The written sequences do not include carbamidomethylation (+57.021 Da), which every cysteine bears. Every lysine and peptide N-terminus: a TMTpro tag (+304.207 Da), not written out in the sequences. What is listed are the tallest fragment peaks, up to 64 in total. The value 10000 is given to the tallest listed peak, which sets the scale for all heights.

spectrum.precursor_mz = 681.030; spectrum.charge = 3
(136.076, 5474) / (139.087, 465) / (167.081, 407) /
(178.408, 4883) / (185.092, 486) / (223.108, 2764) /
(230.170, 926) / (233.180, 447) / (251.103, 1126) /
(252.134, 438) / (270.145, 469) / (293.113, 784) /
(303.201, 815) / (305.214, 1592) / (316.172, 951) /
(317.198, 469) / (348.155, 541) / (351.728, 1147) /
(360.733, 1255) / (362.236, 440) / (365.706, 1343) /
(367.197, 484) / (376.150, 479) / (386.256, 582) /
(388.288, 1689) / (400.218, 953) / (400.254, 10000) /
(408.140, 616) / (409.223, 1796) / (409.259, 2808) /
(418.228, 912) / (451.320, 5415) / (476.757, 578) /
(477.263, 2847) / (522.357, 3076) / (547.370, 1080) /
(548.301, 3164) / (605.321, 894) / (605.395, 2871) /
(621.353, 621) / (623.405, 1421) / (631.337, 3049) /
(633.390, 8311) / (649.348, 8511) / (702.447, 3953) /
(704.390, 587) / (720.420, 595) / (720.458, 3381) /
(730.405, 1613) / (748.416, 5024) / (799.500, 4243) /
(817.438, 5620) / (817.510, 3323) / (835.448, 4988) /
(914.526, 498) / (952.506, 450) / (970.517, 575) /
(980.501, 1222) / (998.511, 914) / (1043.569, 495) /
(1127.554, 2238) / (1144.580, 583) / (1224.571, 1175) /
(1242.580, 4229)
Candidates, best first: unidentified

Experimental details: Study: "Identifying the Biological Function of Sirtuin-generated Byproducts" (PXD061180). Sample: Homo sapiens. Sample details: strain: HCT116; material: cell lysate; extract: soluble fraction after 48-58 °C heat gradient; multiplexed treatments: water control, O-acetyl-ADP-ribose, ADP-ribose, nicotinamide, NAD, AMP (1 mM each). Peptides were produced with trypsin as the protease. Run on Orbitrap Fusion Lumos, fragmented with HCD.